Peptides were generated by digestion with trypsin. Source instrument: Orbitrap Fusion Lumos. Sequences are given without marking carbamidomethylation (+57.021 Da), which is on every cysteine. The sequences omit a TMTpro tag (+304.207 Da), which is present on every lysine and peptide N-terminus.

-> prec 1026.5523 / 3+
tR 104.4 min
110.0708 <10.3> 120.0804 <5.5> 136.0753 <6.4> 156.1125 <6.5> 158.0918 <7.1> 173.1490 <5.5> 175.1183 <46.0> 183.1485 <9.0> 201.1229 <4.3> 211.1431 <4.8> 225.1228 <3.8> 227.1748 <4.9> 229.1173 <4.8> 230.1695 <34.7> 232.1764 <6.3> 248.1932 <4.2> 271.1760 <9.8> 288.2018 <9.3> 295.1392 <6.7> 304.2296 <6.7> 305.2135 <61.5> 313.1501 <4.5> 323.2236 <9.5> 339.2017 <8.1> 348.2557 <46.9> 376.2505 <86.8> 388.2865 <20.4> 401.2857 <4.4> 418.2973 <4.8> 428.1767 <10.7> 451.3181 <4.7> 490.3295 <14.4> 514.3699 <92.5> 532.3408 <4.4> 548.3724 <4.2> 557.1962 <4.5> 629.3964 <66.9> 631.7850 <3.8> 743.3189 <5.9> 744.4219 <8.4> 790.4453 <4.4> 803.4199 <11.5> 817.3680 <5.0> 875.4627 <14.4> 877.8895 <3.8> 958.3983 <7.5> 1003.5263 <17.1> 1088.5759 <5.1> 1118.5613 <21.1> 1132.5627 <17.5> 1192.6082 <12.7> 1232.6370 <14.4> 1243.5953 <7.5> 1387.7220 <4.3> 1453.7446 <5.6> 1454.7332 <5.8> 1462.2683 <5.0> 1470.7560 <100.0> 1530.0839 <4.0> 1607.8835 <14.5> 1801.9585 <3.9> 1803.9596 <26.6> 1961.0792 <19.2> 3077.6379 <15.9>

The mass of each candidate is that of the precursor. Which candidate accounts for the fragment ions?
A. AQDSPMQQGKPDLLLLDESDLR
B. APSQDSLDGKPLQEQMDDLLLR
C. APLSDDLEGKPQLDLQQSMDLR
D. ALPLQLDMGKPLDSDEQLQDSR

(B)
The b and y ion matches total 4 for A, 14 for B, 3 for C and 2 for D.

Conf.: firm, 99%
Peak assignments:
158.0918,y(1)-NH3
175.1183,y(1)
183.1485,PL-CO internal
201.1229,SL internal
211.1431,PL internal
227.1748,LL internal
229.1173,LD internal
271.1760,y(2)-NH3
288.2018,y(2)
295.1392,PSQ-H2O internal
305.2135,whole tag
313.1501,PSQ internal
339.2017,PLQ internal
348.2557,a(1)
376.2505,b(1)
401.2857,y(3)
428.1767,PSQD internal
490.3295,GK internal
514.3699,y(4)
532.3408,a(3)
629.3964,y(5)
744.4219,y(6)
803.4199,b(5)
875.4627,y(7)
1003.5263,b(7)
1118.5613,b(8)
1132.5627,y(9)
1243.5953,y(10)-NH3
1470.7560,y(12)
1607.8835,b(10)
3077.6379,precursor